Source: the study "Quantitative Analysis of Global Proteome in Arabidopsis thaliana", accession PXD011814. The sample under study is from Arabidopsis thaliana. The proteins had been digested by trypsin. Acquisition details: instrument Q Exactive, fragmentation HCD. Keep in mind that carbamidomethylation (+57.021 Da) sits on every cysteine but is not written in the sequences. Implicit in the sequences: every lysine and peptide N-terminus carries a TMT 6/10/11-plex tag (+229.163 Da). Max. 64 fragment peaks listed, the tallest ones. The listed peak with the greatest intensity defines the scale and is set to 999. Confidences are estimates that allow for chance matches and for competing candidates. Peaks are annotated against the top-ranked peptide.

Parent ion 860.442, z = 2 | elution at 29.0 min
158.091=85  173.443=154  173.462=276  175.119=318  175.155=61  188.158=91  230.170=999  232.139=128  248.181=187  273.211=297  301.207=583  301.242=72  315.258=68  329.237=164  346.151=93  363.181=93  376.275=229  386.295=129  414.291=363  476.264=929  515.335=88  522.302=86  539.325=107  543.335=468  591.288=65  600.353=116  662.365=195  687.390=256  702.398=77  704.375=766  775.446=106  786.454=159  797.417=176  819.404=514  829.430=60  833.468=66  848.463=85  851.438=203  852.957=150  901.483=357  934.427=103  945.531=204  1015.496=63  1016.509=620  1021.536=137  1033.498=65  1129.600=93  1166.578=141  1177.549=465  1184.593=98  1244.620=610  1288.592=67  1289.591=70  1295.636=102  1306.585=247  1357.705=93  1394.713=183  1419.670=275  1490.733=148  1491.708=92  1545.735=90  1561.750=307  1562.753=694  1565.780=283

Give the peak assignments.
175.119: y1, 232.139: y2, 363.181: y3, 476.264: y4, 591.288: y5, 704.375: y6, 819.404: y7, 934.427: y8, 1033.498: y9, 1177.549: y11, 1306.585: y12, 1419.670: y13, 301.207: b1, 414.291: b2, 543.335: b3, 600.353: b4, 687.390: b5, 786.454: b6, 901.483: b7, 1016.509: b8, 1129.600: b9, 1244.620: b10, 1357.705: b11, 158.091: y1-NH3, 346.151: y3-NH3, 1015.496: y9-H2O, 1288.592: y12-H2O, 273.211: a1, 386.295: a2, 515.335: a3, 851.438: precursor-H2O^2, 230.170: intact tag, 1289.591: y12-H2O iso1

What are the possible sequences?
AIEGSVDDLDLMGR
Assignment confidence: near certain